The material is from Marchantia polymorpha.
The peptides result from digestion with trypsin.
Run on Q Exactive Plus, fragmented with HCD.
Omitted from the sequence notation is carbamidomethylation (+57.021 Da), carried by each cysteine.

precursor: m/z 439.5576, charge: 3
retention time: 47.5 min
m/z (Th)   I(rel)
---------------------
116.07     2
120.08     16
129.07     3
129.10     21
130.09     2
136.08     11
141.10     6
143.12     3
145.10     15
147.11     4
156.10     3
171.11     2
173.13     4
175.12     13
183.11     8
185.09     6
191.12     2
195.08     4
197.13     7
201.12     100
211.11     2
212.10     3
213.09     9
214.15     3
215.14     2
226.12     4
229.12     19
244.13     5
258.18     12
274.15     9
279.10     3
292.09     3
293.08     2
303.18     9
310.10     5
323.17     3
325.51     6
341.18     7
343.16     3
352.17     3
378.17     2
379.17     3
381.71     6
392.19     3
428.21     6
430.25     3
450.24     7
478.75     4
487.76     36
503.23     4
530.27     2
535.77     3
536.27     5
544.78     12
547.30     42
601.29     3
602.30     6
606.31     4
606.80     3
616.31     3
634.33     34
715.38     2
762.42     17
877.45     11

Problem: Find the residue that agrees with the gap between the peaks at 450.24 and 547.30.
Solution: Gap 97.06: proline (P), residue mass 97.05.

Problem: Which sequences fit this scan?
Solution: DLNPDKSPFQR
How sure: 0.99

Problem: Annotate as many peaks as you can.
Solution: [(120.08, "imm. F"), (175.12, "y_1"), (185.09, "int SP"), (201.12, "a_2"), (211.11, "b_2-H2O"), (212.10, "int NP"), (213.09, "int PD"), (229.12, "b_2"), (244.13, "int DK"), (274.15, "y_4^2"), (303.18, "y_2"), (325.51, "y_8^3"), (341.18, "int PDK"), (343.16, "b_3"), (381.71, "y_6^2"), (428.21, "int PDKS"), (450.24, "y_3"), (478.75, "y_8-H2O^2"), (487.76, "y_8^2"), (530.27, "y_4-NH3"), (535.77, "y_9-H2O^2"), (536.27, "y_9-NH3^2"), (544.78, "y_9^2"), (547.30, "y_4"), (616.31, "y_5-H2O"), (634.33, "y_5"), (762.42, "y_6"), (877.45, "y_7")]